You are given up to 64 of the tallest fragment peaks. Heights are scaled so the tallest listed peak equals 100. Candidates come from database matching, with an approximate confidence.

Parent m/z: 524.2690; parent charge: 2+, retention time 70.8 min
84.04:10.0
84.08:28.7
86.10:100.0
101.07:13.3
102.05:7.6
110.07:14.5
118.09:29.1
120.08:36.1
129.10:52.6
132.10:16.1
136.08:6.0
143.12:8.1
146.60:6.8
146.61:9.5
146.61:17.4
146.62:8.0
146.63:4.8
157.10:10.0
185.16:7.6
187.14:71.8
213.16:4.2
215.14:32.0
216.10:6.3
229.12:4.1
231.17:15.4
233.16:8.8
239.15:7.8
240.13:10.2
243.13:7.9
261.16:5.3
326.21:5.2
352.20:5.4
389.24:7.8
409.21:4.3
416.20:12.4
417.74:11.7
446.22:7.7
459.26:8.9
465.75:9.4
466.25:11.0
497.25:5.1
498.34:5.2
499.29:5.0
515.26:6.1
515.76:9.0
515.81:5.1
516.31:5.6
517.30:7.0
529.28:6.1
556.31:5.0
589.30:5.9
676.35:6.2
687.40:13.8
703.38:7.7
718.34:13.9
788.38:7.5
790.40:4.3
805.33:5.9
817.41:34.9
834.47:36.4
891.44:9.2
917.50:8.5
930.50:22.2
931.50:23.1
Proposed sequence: GVTNFIHM(+15.99)L (0.99)
Modifications: oxidation on M8; Molecular formula: C47H74N12O13S; Calculated mass: 1046.5219 Da; Precursor error: +1.5 ppm; Backbone bonds with an ion: 6 of 8; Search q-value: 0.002; Protein match: FAD-dependent oxidoreductase domain-containing protein 2 (FOXRED2, Q8IWF2); Position in protein: 234-242; Neutral mass: 1046.523 Da; Order not shown by the fragments: G1-V2, H7-M8
Matched peaks:
- 86.10: imm. L/I
- 110.07: imm. H
- 120.08: imm. F
- 129.10: a2
- 132.10: y1
- 157.10: b2
- 215.14: y2-CH4SO
- 240.13: b3-H2O
- 352.20: y3-CH4SO
- 416.20: y3
- 446.22: y7++
- 515.26: parent-H2O++
- 529.28: y4
- 676.35: y5
- 790.40: y6
- 891.44: y7

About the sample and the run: The sample material stems from Homo sapiens. Recorded for this sample: run type: fraction series; strain: SK-N-MC expressing HLA-A*02:01; material: cells; health: Ewing sarcoma; treatment: interferon gamma; dose: 100 IU/mL; time: 24 h; extract: HLA class I peptides (bb7.2 immunoprecipitation); fraction: 5. The peptides went into the measurement without being digested by a protease. Recorded with HCD fragmentation (instrument: Orbitrap Fusion).